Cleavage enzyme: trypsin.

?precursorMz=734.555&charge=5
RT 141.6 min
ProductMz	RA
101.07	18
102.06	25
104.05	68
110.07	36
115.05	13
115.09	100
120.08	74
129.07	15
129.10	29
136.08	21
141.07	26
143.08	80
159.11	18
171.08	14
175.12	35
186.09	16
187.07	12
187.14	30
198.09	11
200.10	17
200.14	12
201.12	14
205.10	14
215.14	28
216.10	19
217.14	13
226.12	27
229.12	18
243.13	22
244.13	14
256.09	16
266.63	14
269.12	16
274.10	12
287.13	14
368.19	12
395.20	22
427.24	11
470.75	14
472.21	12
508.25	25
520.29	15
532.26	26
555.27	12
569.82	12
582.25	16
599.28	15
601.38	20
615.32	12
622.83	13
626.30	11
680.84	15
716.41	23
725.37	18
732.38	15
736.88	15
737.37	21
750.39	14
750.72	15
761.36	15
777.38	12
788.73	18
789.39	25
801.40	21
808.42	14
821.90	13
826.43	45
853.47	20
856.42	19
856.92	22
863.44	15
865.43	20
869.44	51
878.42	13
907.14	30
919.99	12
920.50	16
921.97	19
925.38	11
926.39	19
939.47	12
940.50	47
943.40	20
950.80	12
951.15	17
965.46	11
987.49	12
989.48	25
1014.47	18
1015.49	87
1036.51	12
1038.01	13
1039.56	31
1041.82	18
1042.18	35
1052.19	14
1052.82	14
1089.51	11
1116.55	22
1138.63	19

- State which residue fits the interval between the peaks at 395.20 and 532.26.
  The gap amounts to 137.06; the matching residue is histidine (H) at residue mass 137.06.

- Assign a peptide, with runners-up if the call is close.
  AAGSVELFFDHC[+57.0215]LFTMLQELDKTPGESLHGYR, probability 0.99

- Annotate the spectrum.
  - 101.07: imm Q
- 102.06: imm E
- 104.05: imm M
- 110.07: imm H
- 115.09: a2
- 120.08: imm F
- 129.07: int AG
- 136.08: imm Y
- 143.08: b2
- 175.12: y1
- 187.07: int GE
- 198.09: int AGS-H2O
- 200.10: b3
- 201.12: int SL
- 215.14: int EL-CO
- 216.10: int AGS
- 229.12: int VE
- 243.13: int EL
- 244.13: int DK
- 266.63: y4++
- 269.12: b4-H2O
- 287.13: b4
- 368.19: b5-H2O
- 395.20: y3
- 508.25: y9++
- 532.26: y4
- 622.83: y11++
- 732.38: y6
- 736.88: y13++
- 737.37: y13++ isotope
- 801.40: y14++
- 856.42: y15-H2O++
- 856.92: y15-NH3++
- 865.43: y15++
- 921.97: y16++
- 965.46: y24+++
- 987.49: y17++
- 1014.47: y25+++
- 1015.49: y9
- 1038.01: y18++
- 1116.55: y10

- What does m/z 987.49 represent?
  The peak at m/z 987.49 is the ion y17++, which here means the last 17 residues (MLQELDKTPGESLHGYR), charge 2+.